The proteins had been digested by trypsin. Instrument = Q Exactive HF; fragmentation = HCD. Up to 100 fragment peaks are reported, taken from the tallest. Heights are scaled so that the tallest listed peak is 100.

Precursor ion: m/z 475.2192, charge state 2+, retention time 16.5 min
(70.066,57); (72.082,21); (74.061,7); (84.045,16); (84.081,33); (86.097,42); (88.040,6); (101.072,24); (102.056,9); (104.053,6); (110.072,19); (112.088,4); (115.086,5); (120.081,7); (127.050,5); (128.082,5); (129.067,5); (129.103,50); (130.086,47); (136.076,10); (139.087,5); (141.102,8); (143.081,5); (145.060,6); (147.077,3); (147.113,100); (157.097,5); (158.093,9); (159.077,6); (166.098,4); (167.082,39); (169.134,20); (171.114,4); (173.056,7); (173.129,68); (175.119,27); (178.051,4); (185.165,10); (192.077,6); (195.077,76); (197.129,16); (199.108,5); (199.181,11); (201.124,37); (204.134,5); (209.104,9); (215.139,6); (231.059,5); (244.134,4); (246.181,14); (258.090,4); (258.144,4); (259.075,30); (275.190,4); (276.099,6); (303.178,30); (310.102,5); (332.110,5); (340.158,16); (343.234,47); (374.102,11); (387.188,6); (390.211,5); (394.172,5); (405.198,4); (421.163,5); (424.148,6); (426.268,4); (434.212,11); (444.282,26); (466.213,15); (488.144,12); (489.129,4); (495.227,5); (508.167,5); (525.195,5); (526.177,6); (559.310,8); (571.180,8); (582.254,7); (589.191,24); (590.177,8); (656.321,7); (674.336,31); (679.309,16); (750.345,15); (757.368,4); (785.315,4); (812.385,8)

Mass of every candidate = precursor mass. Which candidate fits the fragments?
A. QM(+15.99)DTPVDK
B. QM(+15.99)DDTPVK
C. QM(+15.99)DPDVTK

(B)
Count the b and y ions that match: 4 for A, 7 for B and 4 for C.

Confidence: confident, 99%
Fragment ions: P immonium 70.066, V immonium 72.082, T immonium 74.061, Q-NH3 immonium 84.045, K-NH3 immonium 84.081, D immonium 88.040, a1 101.072, M immonium 104.053, y1-H2O 129.103, y1-NH3 130.086, y1 147.113, y2 246.181, b2-H2O 258.090, b2-NH3 259.075, b2 276.099, internal DDT 332.110, y3 343.234, b3-NH3 374.102, y4-H2O 426.268, y4 444.282, parent-H2O²⁺ 466.213, b4-H2O 488.144, b4-NH3 489.129, y5 559.310, b5-H2O 589.191, b5-NH3 590.177, y6-H2O 656.321, y6 674.336, y7-CH4SO 757.368, b7-H2O 785.315